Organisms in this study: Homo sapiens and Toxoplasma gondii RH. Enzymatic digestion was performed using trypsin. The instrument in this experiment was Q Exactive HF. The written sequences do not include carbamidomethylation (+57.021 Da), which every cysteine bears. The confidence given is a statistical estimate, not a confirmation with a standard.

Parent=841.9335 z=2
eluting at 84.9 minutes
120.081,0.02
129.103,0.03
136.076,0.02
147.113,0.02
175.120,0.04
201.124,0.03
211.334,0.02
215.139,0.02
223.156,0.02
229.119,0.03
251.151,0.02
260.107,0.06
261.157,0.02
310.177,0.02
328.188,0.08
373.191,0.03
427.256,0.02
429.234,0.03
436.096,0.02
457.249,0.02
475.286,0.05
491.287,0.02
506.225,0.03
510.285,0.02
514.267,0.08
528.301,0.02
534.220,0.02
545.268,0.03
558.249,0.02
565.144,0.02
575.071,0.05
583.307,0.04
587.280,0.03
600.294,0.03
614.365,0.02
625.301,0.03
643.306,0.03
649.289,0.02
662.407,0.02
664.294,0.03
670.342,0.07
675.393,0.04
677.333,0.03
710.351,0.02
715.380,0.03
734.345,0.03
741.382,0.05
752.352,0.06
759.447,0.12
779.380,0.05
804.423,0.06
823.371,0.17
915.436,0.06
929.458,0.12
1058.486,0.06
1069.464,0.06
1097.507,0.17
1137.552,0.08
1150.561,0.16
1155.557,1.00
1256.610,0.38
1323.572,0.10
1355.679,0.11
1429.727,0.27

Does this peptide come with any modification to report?
No reportable modification.

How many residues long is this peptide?
16 amino acid residues.

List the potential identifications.
LDVVTPESTASSTFTK (confident)

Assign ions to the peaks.
147.113: y1, 583.307: y5, 670.342: y6, 741.382: y7, 929.458: y9, 1155.557: y11, 1256.610: y12, 1355.679: y13, 229.119: b2, 328.188: b3, 427.256: b4, 528.301: b5, 129.103: y1-H2O, 1137.552: y11-H2O, 310.177: b3-H2O, 201.124: a2, 120.081: imm. F

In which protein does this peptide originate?
DNA methyltransferase 2 (TGVEG_227660, V4ZFW3, Toxoplasma gondii), residues 655 to 670 (not unique: other genes encoding it, 1).

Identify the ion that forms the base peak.
At m/z 1155.557 the ion is y11, which denotes the last 11 residues (PESTASSTFTK), charge 1+.

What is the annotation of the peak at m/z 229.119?
For m/z 229.119, the assignment is b2: the first 2 residues (LD), charge 1+.